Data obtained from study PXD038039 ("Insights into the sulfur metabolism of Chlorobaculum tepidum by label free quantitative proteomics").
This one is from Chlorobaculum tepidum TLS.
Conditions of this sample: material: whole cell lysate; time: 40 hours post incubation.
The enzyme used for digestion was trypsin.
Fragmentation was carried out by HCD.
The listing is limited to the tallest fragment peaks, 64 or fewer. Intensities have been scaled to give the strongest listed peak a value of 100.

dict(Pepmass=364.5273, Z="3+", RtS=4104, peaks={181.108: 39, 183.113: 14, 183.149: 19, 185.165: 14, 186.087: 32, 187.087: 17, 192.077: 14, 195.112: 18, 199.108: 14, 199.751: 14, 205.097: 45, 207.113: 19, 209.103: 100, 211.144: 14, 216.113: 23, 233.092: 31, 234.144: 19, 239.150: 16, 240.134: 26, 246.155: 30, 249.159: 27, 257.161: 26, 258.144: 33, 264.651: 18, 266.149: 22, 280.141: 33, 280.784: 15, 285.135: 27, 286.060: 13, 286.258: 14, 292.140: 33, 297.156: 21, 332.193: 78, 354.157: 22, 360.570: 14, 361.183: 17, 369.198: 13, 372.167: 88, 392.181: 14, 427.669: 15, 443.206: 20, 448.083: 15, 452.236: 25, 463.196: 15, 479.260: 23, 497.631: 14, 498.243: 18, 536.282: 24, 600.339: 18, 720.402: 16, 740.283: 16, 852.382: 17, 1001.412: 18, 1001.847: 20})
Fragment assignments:
| m/z | ion |
|---|---|
| 332.193 | y3 +GQK |
| 479.260 | y4 +F |
| 240.134 | y4++ |
| 536.282 | y5 +G |
| 720.402 | y7 +AL |
| 372.167 | b3 +YAH |
| 443.206 | b4 +A |
| 257.161 | y2-H2O |
| 258.144 | y2-NH3 |
| 354.157 | b3-H2O |
| 207.113 | a2 |
| 280.141 | internal AHA |
Matches:
* YAHALGFGQK (prob. 0.98)
Mods: none
Chemical formula: C51H74N14O13
Precursor mass error: +3.7 ppm
Cleavages seen: 5 of 9
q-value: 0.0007
Protein's organism: Chlorobaculum tepidum
Observed mass: 1090.560 Da
Order taken from the database: Y1-H3, G8-K10